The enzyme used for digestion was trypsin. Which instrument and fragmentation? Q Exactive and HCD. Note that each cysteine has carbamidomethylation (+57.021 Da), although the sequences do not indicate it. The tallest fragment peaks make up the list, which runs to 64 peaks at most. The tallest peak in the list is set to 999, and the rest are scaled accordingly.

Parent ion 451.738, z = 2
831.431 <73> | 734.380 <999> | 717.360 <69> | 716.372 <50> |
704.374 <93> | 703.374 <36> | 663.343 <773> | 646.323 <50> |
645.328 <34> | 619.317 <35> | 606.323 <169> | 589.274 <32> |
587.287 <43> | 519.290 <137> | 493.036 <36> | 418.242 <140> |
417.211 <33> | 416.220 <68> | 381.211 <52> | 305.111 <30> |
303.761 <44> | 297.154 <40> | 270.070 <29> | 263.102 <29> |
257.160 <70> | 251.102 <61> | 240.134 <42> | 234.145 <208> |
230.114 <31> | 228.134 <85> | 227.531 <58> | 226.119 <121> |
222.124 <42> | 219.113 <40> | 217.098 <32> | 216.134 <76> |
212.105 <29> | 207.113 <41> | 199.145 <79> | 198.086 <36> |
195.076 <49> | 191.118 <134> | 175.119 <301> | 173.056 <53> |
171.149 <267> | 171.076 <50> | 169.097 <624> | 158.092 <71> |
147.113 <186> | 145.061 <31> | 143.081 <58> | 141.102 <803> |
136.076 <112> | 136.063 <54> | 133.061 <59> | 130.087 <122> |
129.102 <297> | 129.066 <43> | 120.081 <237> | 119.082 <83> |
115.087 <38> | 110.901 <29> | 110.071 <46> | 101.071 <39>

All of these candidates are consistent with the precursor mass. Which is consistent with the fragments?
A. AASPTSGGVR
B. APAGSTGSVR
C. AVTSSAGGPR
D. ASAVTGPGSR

Answer: B
Tally of matched b and y ions: 5 for A, 11 for B, 3 for C and 4 for D.

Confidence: secure, 99%
What each peak is:
| m/z | ion |
|---|---|
| 101.071 | AG-CO internal |
| 129.066 | AG internal |
| 141.102 | a2 |
| 145.061 | GS internal |
| 158.092 | y1-NH3 |
| 169.097 | b2 |
| 175.119 | y1 |
| 222.124 | b3-H2O |
| 226.119 | PAG internal |
| 240.134 | b3 |
| 257.160 | y2-NH3 |
| 297.154 | b4 |
| 416.220 | y9++ |
| 418.242 | y4 |
| 519.290 | y5 |
| 606.323 | y6 |
| 645.328 | y7-H2O |
| 646.323 | y7-NH3 |
| 663.343 | y7 |
| 716.372 | y8-H2O |
| 717.360 | y8-NH3 |
| 734.380 | y8 |
| 831.431 | y9 |